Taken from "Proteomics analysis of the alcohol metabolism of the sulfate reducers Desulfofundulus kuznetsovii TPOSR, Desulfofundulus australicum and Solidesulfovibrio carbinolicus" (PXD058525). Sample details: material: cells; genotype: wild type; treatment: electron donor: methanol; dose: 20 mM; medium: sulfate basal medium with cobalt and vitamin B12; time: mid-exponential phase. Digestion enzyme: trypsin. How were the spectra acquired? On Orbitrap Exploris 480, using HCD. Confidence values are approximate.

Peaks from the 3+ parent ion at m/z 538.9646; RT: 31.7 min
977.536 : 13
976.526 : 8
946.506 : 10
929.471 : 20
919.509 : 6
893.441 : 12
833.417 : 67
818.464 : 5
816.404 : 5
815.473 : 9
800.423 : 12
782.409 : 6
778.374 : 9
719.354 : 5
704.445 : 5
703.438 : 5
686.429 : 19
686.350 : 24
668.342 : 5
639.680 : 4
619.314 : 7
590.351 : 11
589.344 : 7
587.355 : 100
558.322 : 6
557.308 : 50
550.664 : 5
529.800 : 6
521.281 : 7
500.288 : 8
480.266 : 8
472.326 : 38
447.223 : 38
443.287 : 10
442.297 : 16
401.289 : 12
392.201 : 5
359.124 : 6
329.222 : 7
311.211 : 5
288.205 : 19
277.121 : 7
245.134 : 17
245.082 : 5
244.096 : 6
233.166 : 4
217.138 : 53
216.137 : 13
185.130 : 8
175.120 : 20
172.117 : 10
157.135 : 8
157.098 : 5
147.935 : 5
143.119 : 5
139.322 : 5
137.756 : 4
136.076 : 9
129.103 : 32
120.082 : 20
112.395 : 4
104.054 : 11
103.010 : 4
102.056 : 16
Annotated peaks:
- 102.056: Imm-E
- 175.120: y1
- 216.137: b2
- 288.205: y2
- 311.211: b3-H2O
- 329.222: b3
- 359.124: internal-DQD
- 392.201: b7-NH3^2
- 401.289: y3
- 442.297: b4
- 472.326: y4
- 587.355: y5
- 686.429: y6
- 782.409: b7-H2O
- 800.423: b7
- 815.473: y7
- 929.471: b8
Best candidate: SKILDQDEVDALLR (99%)
PTMs: none
Chemical formula: C69H119N19O25
Theoretical neutral mass: 1613.8625 Da
Matched intensity: 36%
Backbone bonds with an ion: 10 of 13
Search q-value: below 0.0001
Precursor neutral mass: 1613.872 Da
Residues whose order the peaks leave open: S1-K2, D5-D7